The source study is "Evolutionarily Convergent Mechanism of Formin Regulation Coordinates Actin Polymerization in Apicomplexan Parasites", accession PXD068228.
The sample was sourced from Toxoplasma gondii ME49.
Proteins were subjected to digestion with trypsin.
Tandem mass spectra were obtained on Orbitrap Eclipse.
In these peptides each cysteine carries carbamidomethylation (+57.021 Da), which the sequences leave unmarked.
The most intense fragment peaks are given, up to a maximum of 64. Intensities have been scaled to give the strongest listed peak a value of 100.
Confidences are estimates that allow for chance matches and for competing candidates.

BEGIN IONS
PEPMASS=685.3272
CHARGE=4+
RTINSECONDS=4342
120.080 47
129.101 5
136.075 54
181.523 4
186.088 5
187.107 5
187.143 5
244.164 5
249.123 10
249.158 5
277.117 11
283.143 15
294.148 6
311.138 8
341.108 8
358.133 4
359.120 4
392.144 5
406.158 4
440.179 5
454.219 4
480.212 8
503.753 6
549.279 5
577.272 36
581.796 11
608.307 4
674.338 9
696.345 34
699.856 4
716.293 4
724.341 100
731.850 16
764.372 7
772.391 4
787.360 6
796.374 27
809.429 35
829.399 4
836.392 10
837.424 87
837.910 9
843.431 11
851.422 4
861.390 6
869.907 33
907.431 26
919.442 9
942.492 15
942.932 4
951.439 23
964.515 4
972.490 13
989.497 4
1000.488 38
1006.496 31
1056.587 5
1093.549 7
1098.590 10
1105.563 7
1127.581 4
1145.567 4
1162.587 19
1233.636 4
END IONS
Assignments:
- 724.34: b6+
- 837.42: b7+
- 136.08: imm Y
- 120.08: imm F
- 1000.49: b8+
- 577.27: b5+
- 809.43: a7+
- 696.35: a6+
- 869.91: y16++
- 1006.50: y9+
- 796.37: y15++
- 907.43: y8+
- 951.44: y17++
- 1162.59: y11+
- 731.85: y14++
- 283.14: YF-CO internal
- 972.49: a8+
- 581.80: y11++
- 843.43: y8-CH4SO+
- 277.12: FE internal
- 249.12: FE-CO internal
- 1098.59: y11-CH4SO+
- 836.39: y7+
- 919.44: y17-CH4SO++
- 674.34: y13++
- 837.91: y16-CH4SO++
- 480.21: y4+
- 341.11: EDN-H2O internal
- 311.14: YF internal
- 764.37: y15-CH4SO++
- 1105.56: y10+
- 787.36: y15-H2O++
- 503.75: y9++
- 294.15: y2+
- 392.14: FED internal
- 129.10: y1-H2O+
- 186.09: NA internal
- 440.18: YFE internal
- 549.28: a5+
- 359.12: EDN internal
- 699.86: y14-CH4SO++
- 454.22: y8++
- 772.39: y7-CH4SO+
- 1145.57: y11-NH3+
- 608.31: y5+
- 358.13: DNAG internal
Rank 1: RAEGYFIYFEDNAGVVANNKGEM[+15.9949]K
Confidence: high, 99%
Alternatives: n/a
Formula: C121H180N32O39S
Theoretical neutral mass: 2737.2806 Da
Matched intensity: 90%
Bond coverage: 15 of 23
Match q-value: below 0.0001
Protein match: Ribosomal protein RPL23 (RPL23, A0A125YJR7)
Residues: 89-112
Taxon: Toxoplasma gondii
Residues whose order the peaks leave open: R1-Y5, N12-A13, G21-E22, M23-K24